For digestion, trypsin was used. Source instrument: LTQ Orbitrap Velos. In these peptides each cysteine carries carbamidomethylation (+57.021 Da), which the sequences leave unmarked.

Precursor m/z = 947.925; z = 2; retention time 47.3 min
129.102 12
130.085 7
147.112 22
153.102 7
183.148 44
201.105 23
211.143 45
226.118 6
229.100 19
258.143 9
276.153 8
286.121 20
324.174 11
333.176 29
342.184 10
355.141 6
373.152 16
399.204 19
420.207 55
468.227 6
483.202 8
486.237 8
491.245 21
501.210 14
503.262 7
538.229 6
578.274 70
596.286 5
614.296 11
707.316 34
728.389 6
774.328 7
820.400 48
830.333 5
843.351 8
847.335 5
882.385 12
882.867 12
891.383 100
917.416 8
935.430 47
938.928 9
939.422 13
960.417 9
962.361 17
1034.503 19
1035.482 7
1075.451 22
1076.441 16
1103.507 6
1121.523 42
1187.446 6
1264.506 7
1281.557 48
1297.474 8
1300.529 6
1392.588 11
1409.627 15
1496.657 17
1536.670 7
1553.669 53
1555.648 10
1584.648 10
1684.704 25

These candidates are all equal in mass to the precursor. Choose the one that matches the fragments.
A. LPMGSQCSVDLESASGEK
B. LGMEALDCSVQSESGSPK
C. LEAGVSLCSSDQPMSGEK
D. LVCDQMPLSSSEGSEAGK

(A)

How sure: confident, 99%
Explained peaks:
* 129.102 = y1-H2O
* 130.085 = y1-NH3
* 147.112 = y1
* 183.148 = a2
* 201.105 = internal PM-CO
* 211.143 = b2
* 229.100 = internal PM
* 258.143 = y2-H2O
* 276.153 = y2
* 286.121 = internal PMG
* 324.174 = b3-H2O
* 333.176 = y3
* 342.184 = b3
* 373.152 = internal PMGS
* 399.204 = b4
* 420.207 = y4
* 486.237 = b5
* 491.245 = y5
* 501.210 = internal PMGSQ
* 578.274 = y6
* 596.286 = b6-H2O
* 614.296 = b6
* 707.316 = y7
* 774.328 = b7
* 820.400 = y8
* 843.351 = b8-H2O
* 882.385 = y17-H2O^2
* 882.867 = y17-NH3^2
* 891.383 = y17^2
* 917.416 = y9-H2O
* 935.430 = y9
* 938.928 = prec-H2O^2
* 939.422 = prec-NH3^2
* 960.417 = b9
* 1034.503 = y10
* 1075.451 = b10
* 1103.507 = y11-H2O
* 1121.523 = y11
* 1281.557 = y12
* 1392.588 = y13-NH3
* 1409.627 = y13
* 1496.657 = y14
* 1553.669 = y15
* 1684.704 = y16